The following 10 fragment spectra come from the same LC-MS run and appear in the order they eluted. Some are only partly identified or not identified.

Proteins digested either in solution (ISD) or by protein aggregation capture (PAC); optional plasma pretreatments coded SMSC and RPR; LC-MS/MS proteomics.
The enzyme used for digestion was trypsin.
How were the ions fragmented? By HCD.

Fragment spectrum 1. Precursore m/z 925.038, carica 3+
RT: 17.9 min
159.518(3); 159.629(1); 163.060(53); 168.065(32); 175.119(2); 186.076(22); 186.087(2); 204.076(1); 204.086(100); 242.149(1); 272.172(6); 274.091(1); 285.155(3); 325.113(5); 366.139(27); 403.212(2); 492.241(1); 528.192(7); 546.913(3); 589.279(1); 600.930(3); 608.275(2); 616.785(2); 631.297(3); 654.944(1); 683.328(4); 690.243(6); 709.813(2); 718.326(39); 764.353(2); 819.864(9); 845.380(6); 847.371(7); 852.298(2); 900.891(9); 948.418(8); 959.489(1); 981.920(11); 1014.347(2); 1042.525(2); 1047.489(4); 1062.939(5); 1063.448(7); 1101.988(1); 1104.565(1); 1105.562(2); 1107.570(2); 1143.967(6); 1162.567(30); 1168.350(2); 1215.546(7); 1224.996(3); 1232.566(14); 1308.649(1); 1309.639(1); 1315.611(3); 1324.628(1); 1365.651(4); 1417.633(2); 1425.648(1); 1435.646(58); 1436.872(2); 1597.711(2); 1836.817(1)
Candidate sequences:
1) AN[Glycan:HexNAc2Hex7]VTSENNMPR: highly likely
Calculated monoisotopic mass: 2772.0900 Da; Observed mass: 2772.092 Da; Stretches of unproven order: A1-N2, S5-E6
Peak labels:
ox HexNAc-2H2O	168.065
y1	175.119
ox HexNAc-H2O	186.076
b2	186.087
ox HexNAc	204.086
y2	272.172
b3	285.155
ox HexHexNAc	366.139
y3	403.212
ox Hex2HexNAc	528.192
Y2+++	546.913
Y3+++	600.930
Y0++	616.785
y5	631.297
Y4+++	654.944
Y1++	718.326
Y2++	819.864
y7	847.371
Y3++	900.891
y8	948.418
Y4++	981.920
y9	1047.489
Y5++	1062.939
Y5++ M+1	1063.448
Y0	1232.566
Y1	1435.646

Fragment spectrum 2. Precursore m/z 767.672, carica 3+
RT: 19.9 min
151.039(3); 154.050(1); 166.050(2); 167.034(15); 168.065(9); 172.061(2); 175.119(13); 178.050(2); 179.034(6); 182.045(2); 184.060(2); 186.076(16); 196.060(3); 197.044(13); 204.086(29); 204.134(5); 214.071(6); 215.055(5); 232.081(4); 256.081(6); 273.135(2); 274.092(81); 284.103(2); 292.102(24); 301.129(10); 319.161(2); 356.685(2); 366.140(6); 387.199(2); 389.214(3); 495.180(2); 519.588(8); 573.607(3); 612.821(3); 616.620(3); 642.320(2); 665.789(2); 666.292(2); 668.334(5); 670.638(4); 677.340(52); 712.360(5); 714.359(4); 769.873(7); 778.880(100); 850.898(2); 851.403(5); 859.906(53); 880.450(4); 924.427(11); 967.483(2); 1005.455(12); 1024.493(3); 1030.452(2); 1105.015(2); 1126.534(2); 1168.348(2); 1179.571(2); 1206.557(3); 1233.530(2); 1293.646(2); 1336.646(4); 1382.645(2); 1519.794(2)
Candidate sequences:
1) ETRSPAPPEVDR with O-linked sugar of composition HexNAc1Hex1NeuAc2 (+947.323 Da) (unlocalised): highly likely
Observed mass: 2299.994 Da
Peak labels:
ox HexNAc-2H2O	168.065
y1	175.119
ox HexNAc-H2O	186.076
ox HexNAc	204.086
ox NeuAc-H2O	274.092
ox NeuAc	292.102
y6++	356.685
ox HexHexNAc	366.140
b3	387.199
y3	389.214
Y1+++	519.588
y11++	612.821
b6	642.320
Y0++	677.340
y6	712.360
Y1++	778.880
y8	880.450
y9	967.483
b11	1179.571

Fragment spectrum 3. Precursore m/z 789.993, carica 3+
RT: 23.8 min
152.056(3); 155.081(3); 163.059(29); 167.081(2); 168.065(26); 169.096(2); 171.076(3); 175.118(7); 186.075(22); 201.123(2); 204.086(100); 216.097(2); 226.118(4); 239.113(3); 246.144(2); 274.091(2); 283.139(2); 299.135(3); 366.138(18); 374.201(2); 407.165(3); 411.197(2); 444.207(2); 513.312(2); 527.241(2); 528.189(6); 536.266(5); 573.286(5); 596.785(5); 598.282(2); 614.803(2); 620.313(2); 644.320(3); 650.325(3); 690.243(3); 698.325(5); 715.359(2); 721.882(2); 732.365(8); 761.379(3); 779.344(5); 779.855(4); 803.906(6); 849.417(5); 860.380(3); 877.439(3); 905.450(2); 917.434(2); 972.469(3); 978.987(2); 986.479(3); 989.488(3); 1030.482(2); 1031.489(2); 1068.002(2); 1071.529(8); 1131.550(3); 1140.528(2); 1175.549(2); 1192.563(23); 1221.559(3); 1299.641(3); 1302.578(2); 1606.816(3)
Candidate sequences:
1) EN[Glycan:HexNAc2Hex6Fuc1]ISQPR: highly likely
Calculated monoisotopic mass: 2366.9582 Da; Observed mass: 2366.957 Da; Stretches of unproven order: E1-S4, Q5-P6
Peak labels:
ox HexNAc-2H2O	168.065
y1	175.118
ox HexNAc-H2O	186.075
int IS	201.123
ox HexNAc	204.086
a2	216.097
int QP	226.118
ox HexHexNAc	366.138
b4	444.207
ox Hex2HexNAc	528.189
Y1+Fuc++	596.785
Y2+Fuc++	698.325
Y1+Fuc	1192.563

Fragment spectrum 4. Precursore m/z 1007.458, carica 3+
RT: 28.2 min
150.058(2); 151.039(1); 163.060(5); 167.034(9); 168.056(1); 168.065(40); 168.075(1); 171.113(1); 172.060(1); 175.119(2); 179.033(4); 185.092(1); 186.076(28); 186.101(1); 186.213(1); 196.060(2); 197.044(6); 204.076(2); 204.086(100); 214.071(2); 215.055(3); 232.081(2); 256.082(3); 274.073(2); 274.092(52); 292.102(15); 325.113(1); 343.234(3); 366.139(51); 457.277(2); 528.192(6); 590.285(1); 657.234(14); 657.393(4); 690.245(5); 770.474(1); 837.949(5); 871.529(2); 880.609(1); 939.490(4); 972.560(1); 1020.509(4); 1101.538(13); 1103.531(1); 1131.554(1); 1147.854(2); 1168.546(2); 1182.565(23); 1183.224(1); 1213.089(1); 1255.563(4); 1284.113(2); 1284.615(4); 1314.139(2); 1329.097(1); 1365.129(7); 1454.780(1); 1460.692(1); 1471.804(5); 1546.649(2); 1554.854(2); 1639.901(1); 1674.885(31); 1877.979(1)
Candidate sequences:
1) LSQGN[Glycan:HexNAc3Hex4NeuAc1]TTLSINPVK: highly likely
Calculated monoisotopic mass: 3019.3490 Da; Observed mass: 3019.352 Da; Stretches of unproven order: L1-N5, S9-I10, P12-K14
Peak labels:
ox HexNAc-2H2O	168.065
ox HexNAc-H2O	186.076
ox HexNAc	204.086
ox NeuAc-H2O	274.092
ox NeuAc	292.102
y3	343.234
ox HexHexNAc	366.139
y4	457.277
ox Hex2HexNAc	528.192
ox HexHexNAcNeuAc	657.234
y6	657.393
y7	770.474
Y1++	837.949
y8	871.529
Y2++	939.490
y9	972.560
Y3++	1020.509
Y4++	1101.538
Y5++	1182.565
Y0	1471.804
Y1	1674.885
Y2	1877.979

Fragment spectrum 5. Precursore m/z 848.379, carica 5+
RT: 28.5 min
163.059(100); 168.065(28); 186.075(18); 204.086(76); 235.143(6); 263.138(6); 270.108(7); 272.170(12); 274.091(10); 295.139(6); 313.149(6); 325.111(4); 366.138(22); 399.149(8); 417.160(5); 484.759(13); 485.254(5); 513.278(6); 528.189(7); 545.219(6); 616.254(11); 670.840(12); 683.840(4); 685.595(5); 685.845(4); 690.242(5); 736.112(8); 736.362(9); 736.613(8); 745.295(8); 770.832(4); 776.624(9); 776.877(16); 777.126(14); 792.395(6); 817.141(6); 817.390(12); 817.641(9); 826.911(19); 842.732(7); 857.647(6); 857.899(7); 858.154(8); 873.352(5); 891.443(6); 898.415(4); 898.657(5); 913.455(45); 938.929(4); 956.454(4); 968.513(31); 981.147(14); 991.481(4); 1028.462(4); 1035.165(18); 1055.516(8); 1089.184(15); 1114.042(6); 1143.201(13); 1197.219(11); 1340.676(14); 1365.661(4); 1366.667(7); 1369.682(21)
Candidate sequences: unknown
Observed mass: 4236.859 Da

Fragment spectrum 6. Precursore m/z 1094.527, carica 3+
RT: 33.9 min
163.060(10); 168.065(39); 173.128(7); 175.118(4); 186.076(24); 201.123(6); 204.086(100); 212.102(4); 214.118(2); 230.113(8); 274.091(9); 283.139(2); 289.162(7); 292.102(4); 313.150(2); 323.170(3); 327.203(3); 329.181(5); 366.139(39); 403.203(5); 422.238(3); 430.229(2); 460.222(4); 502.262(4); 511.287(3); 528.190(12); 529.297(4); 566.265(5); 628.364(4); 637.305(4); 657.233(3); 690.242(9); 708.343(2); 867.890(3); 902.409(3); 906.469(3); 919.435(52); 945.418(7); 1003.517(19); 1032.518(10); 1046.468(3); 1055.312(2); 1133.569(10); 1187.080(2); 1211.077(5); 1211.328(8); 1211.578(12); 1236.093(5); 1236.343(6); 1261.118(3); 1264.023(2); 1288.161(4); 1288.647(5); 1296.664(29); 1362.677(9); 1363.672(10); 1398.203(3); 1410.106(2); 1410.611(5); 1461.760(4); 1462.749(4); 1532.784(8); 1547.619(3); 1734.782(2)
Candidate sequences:
1) VNLTTNTIAVTQTLPNAAYNNR with an N-glycan of about 892 Da, composition not settled: highly likely
Observed mass: 3280.559 Da
Peak labels:
ox HexNAc-2H2O	168.065
int VT-CO	173.128
y1	175.118
ox HexNAc-H2O	186.076
int VT	201.123
ox HexNAc	204.086
int PN	212.102
b2	214.118
int TQ	230.113
int PNA	283.139
y2	289.162
b3	327.203
int NLT	329.181
ox HexHexNAc	366.139
y3	403.203
int NLTT	430.229
y8++	460.222
b5-H2O	511.287
ox Hex2HexNAc	528.190
b5	529.297
y4	566.265
y5	637.305
y6	708.343
y8-NH3	902.409
y8	919.435
y9	1032.518
y10	1133.569
Y1++	1296.664
y12	1362.677
y12 M+1	1363.672
Y2++	1398.203
y13	1461.760
y14	1532.784

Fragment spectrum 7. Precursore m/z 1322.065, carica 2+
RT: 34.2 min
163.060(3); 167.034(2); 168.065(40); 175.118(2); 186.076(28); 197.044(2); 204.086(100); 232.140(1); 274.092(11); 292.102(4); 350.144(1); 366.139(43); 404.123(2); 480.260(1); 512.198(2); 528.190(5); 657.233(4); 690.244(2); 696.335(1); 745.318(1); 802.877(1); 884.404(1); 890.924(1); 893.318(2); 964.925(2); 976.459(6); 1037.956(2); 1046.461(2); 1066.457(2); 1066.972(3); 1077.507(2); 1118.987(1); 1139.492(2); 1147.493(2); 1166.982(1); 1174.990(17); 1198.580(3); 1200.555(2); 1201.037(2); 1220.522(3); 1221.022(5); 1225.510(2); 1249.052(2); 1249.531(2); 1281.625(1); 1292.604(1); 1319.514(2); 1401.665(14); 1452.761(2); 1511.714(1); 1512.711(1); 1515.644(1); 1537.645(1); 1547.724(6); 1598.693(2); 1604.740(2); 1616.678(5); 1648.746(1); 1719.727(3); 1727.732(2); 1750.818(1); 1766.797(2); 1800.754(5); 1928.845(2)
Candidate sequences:
1) FQNITDFWK plus an N-glycan near 1445 Da; its composition is open: highly likely
Observed mass: 2642.115 Da
Peak labels:
ox HexNAc-2H2O	168.065
ox HexNAc-H2O	186.076
ox HexNAc	204.086
ox HexHexNAc	366.139
y3	480.260
ox HexHexNAcFuc	512.198
ox Hex2HexNAc	528.190
y5	696.335
Y2++	802.877
Y4++	964.925
Y0	1198.580
Y1	1401.665
Y1+Fuc	1547.724
Y2	1604.740
Y2+Fuc	1750.818
Y3	1766.797
Y4	1928.845

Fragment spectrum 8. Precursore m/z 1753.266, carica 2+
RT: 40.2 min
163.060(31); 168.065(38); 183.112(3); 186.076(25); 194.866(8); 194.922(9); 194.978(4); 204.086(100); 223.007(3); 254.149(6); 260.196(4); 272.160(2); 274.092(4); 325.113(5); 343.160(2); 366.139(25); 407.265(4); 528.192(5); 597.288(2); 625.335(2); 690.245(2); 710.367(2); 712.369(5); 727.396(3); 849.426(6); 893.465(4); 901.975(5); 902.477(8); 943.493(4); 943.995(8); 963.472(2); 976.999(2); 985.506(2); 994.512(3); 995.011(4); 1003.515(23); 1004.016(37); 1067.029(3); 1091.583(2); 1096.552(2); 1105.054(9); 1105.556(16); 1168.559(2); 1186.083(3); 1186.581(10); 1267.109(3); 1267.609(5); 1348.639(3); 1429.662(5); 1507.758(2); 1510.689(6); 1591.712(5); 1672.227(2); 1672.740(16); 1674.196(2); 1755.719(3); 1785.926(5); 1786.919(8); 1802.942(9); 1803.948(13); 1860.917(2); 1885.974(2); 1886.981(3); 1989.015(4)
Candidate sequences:
1) LSALDNLLN[Glycan:HexNAc2Hex8]HSSMFLK: highly likely
Calculated monoisotopic mass: 3504.5210 Da; Observed mass: 3504.517 Da; Stretches of unproven order: L1-A3, L4-L7, S12-M13, L15-K16
Peak labels:
ox HexNAc-2H2O	168.065
b2-H2O	183.112
ox HexNAc-H2O	186.076
ox HexNAc	204.086
b3-H2O	254.149
y2	260.196
b3	272.160
int LDN	343.160
ox HexHexNAc	366.139
y3	407.265
ox Hex2HexNAc	528.192
b6-NH3	597.288
y5	625.335
b7-NH3	710.367
y6	712.369
b7	727.396
y7	849.426
Y0++	901.975
Y0++ M+1	902.477
y8	963.472
Y1++	1003.515
Y1++ M+1	1004.016
b10	1091.583
Y2++	1105.054
Y2++ M+1	1105.556
Y3++	1186.083
Y4++	1267.109
Y4++ M+1	1267.609
Y0	1802.942
Y0 M+1	1803.948

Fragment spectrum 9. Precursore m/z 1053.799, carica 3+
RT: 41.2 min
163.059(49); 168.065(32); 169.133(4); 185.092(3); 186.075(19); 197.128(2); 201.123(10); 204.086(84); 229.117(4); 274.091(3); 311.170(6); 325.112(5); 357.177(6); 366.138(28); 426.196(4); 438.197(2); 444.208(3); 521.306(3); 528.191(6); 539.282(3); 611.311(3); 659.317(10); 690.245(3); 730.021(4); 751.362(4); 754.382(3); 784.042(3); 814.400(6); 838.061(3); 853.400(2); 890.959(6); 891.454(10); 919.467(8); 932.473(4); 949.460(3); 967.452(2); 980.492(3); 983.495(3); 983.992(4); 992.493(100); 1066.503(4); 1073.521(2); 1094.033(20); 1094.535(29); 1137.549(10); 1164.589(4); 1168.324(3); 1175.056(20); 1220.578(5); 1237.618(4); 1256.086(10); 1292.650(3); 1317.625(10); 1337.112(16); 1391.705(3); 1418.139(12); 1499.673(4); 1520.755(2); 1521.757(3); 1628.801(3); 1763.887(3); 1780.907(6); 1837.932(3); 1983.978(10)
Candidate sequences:
1) DLQSLEDILHQVEN[Glycan:HexNAc2Hex6]K: highly likely
Calculated monoisotopic mass: 3158.3760 Da; Observed mass: 3158.375 Da; Stretches of unproven order: D1-L2, L5-L9, N14-K15
Peak labels:
ox HexNAc-2H2O	168.065
ox HexNAc-H2O	186.075
a2	201.123
ox HexNAc	204.086
b2	229.117
b3	357.177
ox HexHexNAc	366.138
b4-H2O	426.196
b4	444.208
ox Hex2HexNAc	528.191
b5-H2O	539.282
y6	754.382
Y0++	890.959
Y0++ M+1	891.454
Y1++	992.493
Y2++	1094.033
Y2++ M+1	1094.535
b10	1164.589
Y3++	1175.056
Y4++	1256.086
b11	1292.650
Y5++	1337.112
b12	1391.705
b13	1520.755
b13 M+1	1521.757
Y0	1780.907
Y1	1983.978

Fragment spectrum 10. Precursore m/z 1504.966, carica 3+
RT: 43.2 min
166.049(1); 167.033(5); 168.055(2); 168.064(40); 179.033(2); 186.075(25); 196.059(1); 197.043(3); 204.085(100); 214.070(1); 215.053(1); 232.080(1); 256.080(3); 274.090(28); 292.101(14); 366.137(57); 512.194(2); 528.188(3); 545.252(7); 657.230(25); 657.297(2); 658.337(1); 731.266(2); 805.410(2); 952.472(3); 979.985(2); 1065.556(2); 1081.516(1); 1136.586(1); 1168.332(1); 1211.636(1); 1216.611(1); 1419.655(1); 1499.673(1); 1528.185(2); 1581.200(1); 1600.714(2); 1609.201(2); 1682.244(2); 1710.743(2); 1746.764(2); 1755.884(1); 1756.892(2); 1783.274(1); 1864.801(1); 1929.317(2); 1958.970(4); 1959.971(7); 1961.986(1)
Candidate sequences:
1) YLGN[Glycan:HexNAc6Hex5Fuc1NeuAc2]ATAIFFLPDEGK: highly likely
Calculated monoisotopic mass: 4511.8770 Da; Observed mass: 4511.876 Da; Stretches of unproven order: Y1-T6, P12-K16
Peak labels:
ox HexNAc-2H2O	168.064
ox HexNAc-H2O	186.075
ox HexNAc	204.085
ox NeuAc-H2O	274.090
ox NeuAc	292.101
ox HexHexNAc	366.137
ox HexHexNAcFuc	512.194
ox Hex2HexNAc	528.188
y5	545.252
ox HexHexNAcNeuAc	657.230
y6	658.337
y7	805.410
y8	952.472
Y1++	979.985
y9	1065.556
b10-NH3	1081.516
y10	1136.586
b11	1211.636
Y0	1755.884
Y0 M+1	1756.892
Y1	1958.970
Y1 M+1	1959.971